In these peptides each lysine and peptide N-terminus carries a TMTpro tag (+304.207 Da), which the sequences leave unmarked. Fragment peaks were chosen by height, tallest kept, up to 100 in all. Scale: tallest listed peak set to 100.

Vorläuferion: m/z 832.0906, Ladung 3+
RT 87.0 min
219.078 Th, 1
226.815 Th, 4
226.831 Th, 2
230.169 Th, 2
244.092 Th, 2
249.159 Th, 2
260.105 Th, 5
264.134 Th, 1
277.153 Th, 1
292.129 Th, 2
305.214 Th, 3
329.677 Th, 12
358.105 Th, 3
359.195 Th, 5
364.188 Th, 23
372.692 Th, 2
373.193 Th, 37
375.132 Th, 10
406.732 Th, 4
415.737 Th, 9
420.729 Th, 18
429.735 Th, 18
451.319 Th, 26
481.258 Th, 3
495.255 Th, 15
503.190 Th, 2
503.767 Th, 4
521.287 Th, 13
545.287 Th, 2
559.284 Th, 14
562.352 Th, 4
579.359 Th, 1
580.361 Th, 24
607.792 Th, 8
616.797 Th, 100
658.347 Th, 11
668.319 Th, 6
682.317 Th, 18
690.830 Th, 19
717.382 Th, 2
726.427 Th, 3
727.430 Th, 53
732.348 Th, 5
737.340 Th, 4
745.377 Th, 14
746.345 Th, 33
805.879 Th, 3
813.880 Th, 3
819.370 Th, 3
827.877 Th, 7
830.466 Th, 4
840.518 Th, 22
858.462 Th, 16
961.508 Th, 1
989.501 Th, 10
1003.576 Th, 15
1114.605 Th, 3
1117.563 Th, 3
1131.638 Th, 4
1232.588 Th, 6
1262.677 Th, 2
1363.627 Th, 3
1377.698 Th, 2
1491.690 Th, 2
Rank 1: TDHSIMQDMQYIFEK, 99%
PTMs: only the fixed ones
Chemical formula: C98[13C]14H174N22[15N]4O33S2
Calculated monoisotopic mass: 2493.2529 Da
Error: -1.2 ppm
Backbone bonds with an ion: 13 of 14
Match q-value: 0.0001
Protein's organism: Bdellovibrio bacteriovorus
Observed mass: 2493.250 Da
Order not shown by the fragments: T1-D2
Peaks accounted for: 244.092 (internal QD), 249.159 (internal YI-CO), 260.105 (internal MQ), 264.134 (internal QY-CO), 277.153 (internal YI), 292.129 (internal QY), 305.214 (cleaved tag), 329.677 (b3++), 364.188 (b4-H2O++), 373.193 (b4++), 375.132 (internal MQD), 420.729 (b5-H2O++), 429.735 (b5++), 451.319 (y1), 495.255 (b6++), 503.190 (internal QDMQ), 521.287 (b2), 559.284 (b7++), 562.352 (y2-H2O), 580.361 (y2), 607.792 (b8-H2O++), 616.797 (b8++), 658.347 (b3), 682.317 (b9++), 717.382 (a4), 727.430 (y3), 737.340 (b10-H2O++), 745.377 (b4), 746.345 (b10++), 819.370 (b11-NH3++), 827.877 (b11++), 830.466 (a5), 840.518 (y4), 858.462 (b5), 961.508 (a6), 989.501 (b6), 1003.576 (y5), 1114.605 (y6-NH3), 1117.563 (b7), 1131.638 (y6), 1232.588 (b8), 1262.677 (y7), 1363.627 (b9), 1377.698 (y8), 1491.690 (b10)

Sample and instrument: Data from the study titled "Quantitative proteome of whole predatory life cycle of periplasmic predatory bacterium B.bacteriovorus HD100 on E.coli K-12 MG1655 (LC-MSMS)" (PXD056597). The sample is from Bdellovibrio bacteriovorus HD100. Conditions of this sample: strain: HD100 and K-12 MG1655; material: cell pellet; genotype: wild type; medium: Ca/HEPES buffer. The sample was digested using trypsin. Note that the instrument was Orbitrap Fusion Lumos.